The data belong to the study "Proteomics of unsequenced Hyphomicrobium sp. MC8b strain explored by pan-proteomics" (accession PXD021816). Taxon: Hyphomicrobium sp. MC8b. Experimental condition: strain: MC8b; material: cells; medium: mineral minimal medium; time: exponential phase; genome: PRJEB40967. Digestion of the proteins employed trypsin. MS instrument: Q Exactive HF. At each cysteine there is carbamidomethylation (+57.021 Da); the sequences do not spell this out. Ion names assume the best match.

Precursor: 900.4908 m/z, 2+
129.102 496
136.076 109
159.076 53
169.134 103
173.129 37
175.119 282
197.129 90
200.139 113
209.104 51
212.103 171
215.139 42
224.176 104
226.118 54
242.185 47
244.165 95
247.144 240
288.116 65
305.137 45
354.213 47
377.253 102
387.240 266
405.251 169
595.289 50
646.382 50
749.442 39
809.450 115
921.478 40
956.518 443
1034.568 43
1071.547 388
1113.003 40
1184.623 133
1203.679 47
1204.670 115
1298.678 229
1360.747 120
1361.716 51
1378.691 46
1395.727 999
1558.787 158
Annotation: imm(Y) = 136.08 | y1 = 175.12 | int(IT-H2O) = 197.13 | int(PN) = 212.10 | int(IT) = 215.14 | b2-H2O = 224.18 | b2 = 242.19 | a3 = 377.25 | b3-H2O = 387.24 | b3 = 405.25 | y6 = 646.38 | y7 = 809.45 | y8 = 956.52 | y9 = 1071.55 | y10 = 1184.62 | y11 = 1298.68 | y12-NH3 = 1378.69 | y12 = 1395.73 | y13 = 1558.79
Putative IDs:
1. KLYPNIDFYSGITLR (99%)
Modifications: none
Explained intensity: 67%
Bonds covered: 9 of 14
Order not shown by the fragments: K1-L2, S10-L14